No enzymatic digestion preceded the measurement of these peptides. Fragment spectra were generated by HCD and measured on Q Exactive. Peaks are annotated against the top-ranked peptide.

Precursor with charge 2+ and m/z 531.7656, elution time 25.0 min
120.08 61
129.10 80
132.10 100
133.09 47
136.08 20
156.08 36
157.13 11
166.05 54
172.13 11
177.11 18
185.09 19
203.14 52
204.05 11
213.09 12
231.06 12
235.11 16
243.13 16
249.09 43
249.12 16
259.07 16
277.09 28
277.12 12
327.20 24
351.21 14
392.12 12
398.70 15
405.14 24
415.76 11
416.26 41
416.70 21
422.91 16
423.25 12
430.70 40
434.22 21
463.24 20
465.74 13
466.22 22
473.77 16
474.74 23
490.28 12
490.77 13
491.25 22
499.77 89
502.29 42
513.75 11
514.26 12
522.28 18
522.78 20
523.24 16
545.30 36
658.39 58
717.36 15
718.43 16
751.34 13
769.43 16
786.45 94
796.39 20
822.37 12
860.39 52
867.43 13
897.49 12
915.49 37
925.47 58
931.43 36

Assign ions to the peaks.
- y1 +L, 132.10
- y2 +A, 203.14
- y5 +RGE, 545.30
- y6 +L, 658.39
- y7 +Q, 786.45
- y8 +E, 915.49
- b2 +M[Oxidation]E, 277.09
- b3 +Q, 405.14
- b7, 860.39
- b7++, 430.70
- b8 +A, 931.43
- b8++, 466.22
- y8-H2O, 897.49
- b2-CH4SO, 213.09
- b2-H2O, 259.07
- b7-CH4SO, 796.39
- b8-CH4SO, 867.43
- a2, 249.09
- p-CH4SO++, 499.77

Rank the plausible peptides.
M[Oxidation]EQLRGEAL
Probability correct: 99%

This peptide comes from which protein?
Glutamine--tRNA ligase (QARS1, P47897), residues 221 to 229.

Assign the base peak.
The peak at m/z 132.10 comes from y1, that is, the last residue (L), charge 1+.